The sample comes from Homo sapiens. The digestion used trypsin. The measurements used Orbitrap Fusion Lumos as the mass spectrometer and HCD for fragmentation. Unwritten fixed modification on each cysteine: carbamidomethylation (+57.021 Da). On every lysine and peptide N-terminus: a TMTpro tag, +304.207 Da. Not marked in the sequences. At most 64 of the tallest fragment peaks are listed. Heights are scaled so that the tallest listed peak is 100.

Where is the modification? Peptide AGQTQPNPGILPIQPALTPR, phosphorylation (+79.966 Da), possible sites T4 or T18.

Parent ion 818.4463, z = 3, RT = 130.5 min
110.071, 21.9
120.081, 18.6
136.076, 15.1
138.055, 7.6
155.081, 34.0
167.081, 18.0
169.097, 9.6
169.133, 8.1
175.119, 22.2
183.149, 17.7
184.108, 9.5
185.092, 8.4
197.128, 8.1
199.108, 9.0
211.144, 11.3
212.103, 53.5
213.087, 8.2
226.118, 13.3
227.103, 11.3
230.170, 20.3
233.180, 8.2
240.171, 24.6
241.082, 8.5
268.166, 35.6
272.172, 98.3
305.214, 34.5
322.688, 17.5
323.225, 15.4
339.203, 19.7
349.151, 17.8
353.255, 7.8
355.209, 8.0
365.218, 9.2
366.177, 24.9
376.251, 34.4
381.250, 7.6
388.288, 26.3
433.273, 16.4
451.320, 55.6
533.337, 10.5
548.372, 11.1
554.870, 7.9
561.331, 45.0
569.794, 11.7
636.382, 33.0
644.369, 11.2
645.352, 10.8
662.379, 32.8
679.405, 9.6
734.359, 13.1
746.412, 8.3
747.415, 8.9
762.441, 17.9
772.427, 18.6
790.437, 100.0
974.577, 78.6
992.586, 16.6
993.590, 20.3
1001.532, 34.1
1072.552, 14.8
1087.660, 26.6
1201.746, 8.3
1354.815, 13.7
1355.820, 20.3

A fit to b4 at 662.379, b5 at 790.437 and b7 at 1001.532 is obtained with T18 and not with T4. AGQTQPNPGILPIQPALT[Phospho]PR, modified at T18.

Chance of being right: 99%
Matched peaks: 155.081 internal PG; 169.097 internal PA; 175.119 y1; 183.149 internal LP-CO; 184.108 internal PN-CO; 211.144 internal LP; 212.103 internal PN; 226.118 internal QP; 268.166 internal PGI; 272.172 y2; 305.214 tag ion; 339.203 internal PIQ; 355.209 y3-H3PO4; 366.177 internal PNPG; 376.251 b1; 381.250 internal PGIL; 433.273 b2; 533.337 a3; 561.331 b3; 636.382 y6-H3PO4; 644.369 b4-H2O; 645.352 b4-NH3; 662.379 b4; 734.359 y6; 762.441 a5; 772.427 b5-H2O; 790.437 b5; 974.577 y9-H3PO4; 1001.532 b7; 1072.552 y9; 1087.660 y10-H3PO4; 1354.815 y13-H3PO4; 1355.820 y13-H3PO4 13C